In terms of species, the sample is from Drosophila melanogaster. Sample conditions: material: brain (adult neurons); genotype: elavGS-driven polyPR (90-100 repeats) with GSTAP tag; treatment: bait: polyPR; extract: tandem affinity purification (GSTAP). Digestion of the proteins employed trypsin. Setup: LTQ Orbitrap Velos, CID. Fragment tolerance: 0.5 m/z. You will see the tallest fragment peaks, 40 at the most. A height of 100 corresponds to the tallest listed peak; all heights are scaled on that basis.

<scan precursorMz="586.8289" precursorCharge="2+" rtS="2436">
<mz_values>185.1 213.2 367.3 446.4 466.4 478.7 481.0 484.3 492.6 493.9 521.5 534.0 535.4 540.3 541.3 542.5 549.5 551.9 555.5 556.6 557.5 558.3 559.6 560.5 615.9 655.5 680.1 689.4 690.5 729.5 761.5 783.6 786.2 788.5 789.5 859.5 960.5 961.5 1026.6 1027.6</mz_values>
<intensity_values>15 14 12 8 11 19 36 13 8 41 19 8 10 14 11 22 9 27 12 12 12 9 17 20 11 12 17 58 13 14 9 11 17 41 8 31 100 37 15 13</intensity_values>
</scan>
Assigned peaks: y3 +IE[+57.0215]K 446.4, y5 +NE 689.4, y6 +V 788.5, y7 +A 859.5, y8 +T 960.5, y8++ 481.0, b2 +LV 213.2, b5 +TAV 484.3, b9 1026.6, y9-H2O++ 521.5, b4-H2O 367.3, b5-H2O 466.4, a2 185.1, y5 M+1 690.5, y6 M+1 789.5, y8 M+1 961.5
Assignment: LVTAVNEIE[+57.0215]K
Confidence: 0.65
Other possibilities: LVTAVNE[+57.0215]IEK (prob. 0.10)
Measured neutral mass: 1171.643 Da